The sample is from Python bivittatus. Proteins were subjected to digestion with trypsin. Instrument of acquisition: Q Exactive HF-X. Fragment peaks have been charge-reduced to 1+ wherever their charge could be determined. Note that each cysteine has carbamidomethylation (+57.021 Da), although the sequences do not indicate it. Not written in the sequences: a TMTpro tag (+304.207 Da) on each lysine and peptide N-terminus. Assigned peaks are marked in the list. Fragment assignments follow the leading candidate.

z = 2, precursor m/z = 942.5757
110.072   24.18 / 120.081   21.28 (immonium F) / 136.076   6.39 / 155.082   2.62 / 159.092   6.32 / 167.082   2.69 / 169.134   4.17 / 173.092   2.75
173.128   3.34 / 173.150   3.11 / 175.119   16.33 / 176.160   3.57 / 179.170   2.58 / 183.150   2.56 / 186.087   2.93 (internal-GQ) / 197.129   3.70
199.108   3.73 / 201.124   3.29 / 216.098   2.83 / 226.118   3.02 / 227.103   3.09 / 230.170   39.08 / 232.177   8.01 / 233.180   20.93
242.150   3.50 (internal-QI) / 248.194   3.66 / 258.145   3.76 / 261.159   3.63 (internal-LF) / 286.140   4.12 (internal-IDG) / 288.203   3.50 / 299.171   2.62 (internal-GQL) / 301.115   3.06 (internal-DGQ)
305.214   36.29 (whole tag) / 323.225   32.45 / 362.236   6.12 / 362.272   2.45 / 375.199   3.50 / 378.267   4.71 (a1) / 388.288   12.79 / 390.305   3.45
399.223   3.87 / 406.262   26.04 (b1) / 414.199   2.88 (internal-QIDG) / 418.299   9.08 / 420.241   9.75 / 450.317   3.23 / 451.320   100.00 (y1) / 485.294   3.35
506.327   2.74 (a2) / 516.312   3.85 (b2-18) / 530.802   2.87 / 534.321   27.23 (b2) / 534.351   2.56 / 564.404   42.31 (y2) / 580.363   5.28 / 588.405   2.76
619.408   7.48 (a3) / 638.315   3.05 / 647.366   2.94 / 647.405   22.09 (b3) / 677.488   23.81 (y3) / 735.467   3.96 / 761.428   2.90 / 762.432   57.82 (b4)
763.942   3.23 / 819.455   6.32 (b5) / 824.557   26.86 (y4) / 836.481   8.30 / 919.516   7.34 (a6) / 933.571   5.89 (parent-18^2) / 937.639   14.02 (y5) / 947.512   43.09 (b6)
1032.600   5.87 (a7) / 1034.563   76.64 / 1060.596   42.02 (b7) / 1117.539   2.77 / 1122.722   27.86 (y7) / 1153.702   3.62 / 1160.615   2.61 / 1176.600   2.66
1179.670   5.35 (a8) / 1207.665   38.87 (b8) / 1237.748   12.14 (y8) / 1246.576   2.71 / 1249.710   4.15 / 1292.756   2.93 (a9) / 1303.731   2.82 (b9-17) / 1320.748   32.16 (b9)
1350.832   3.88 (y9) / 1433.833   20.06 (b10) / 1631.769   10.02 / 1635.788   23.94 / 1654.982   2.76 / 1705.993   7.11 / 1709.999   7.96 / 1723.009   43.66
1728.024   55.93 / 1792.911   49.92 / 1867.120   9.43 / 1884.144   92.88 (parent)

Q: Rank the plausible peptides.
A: TQIDGQLFLIK
ID confidence: 99%
Also possible: -

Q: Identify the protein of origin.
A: Conserved oligomeric Golgi complex subunit 3 (COG3, A0A9F2QWN3), residues 590 to 600.

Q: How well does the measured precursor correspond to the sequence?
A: Theoretical m/z 942.5761; mass error -0.5 ppm.

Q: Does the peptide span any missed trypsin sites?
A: It has none.